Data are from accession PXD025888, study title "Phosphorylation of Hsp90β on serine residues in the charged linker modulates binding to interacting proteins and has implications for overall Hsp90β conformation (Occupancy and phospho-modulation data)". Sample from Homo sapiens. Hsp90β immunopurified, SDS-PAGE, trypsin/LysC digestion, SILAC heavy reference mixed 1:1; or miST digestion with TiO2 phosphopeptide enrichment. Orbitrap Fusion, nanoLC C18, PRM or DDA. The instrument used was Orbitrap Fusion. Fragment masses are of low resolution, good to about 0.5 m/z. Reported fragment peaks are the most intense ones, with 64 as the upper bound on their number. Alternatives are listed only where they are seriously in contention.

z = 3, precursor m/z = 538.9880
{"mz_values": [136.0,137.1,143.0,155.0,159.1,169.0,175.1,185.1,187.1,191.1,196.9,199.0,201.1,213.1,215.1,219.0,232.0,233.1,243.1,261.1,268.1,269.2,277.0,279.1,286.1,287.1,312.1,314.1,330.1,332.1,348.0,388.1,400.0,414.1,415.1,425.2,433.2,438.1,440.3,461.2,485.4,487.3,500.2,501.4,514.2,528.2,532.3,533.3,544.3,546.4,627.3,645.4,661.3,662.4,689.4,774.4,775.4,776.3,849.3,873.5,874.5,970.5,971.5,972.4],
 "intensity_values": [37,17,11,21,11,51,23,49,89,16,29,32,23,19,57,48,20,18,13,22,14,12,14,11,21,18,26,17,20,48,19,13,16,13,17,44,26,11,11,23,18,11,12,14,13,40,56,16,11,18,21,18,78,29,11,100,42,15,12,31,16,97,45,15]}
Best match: TLAFLVPVLEALYR(+10.01)
Confidence: near certain
PTMs: a heavy SILAC label on R14
Elemental formula: C72[13C]6H125N13[15N]4O19
Calculated mass: 1613.9420 Da
Precursor mass error: +0.1 ppm
Intensity explained: 52%
Peak assignments:
y1 +R(+10.01)	185.1
y2 +Y	348.0
y3 +L	461.2
y4 +A	532.3
y5 +E	661.3
y6 +L	774.4
y7 +V	873.5
y8 +P	970.5
b2 +TL	215.1
b3 +A	286.1
b4 +F	433.2
b5 +L	546.4
b6 +V	645.4
b5-H2O	528.2
a2	187.1
imm(Y)	136.0
y4 M+1	533.3
y5 M+1	662.4
y6 M+1	775.4
y7 M+1	874.5
y8 M+1	971.5